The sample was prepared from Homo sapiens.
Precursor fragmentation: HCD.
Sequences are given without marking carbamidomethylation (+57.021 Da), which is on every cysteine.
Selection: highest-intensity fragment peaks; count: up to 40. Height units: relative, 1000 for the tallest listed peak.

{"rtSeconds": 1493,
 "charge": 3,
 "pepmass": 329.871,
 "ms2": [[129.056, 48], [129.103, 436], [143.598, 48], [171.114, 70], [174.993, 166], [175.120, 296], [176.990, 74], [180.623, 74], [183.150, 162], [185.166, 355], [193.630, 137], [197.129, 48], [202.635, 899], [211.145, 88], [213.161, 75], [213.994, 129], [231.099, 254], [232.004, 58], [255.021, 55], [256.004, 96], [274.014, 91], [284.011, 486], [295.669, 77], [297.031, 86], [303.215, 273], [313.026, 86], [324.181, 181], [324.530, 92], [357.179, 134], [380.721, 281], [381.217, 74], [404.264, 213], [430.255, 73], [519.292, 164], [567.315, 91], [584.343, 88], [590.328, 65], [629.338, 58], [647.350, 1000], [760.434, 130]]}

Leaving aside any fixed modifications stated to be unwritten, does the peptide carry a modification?
None to report.

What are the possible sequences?
KVIGADTKR (prob. 0.99)

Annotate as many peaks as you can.
y1+	175.120
y2+	303.215
y3+	404.264
y3++	202.635
y4+	519.292
y5+	590.328
y5++	295.669
y6+	647.350
y6++	324.181
y7+	760.434
y7++	380.721
y8++	430.255
b6+	584.343
y2-NH3++	143.598
y3-H2O++	193.630
y6-H2O+	629.338
b2-NH3+	211.145
b6-NH3+	567.315
int. IG	171.114
int. VI-CO	185.166
int. VI	213.161
int. IGAD	357.179

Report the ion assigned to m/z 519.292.
The peak at m/z 519.292 is y4+: the last 4 residues (DTKR), charge 1+.

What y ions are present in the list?
y1, y2, y3, y4, y5, y6, y7 and y8.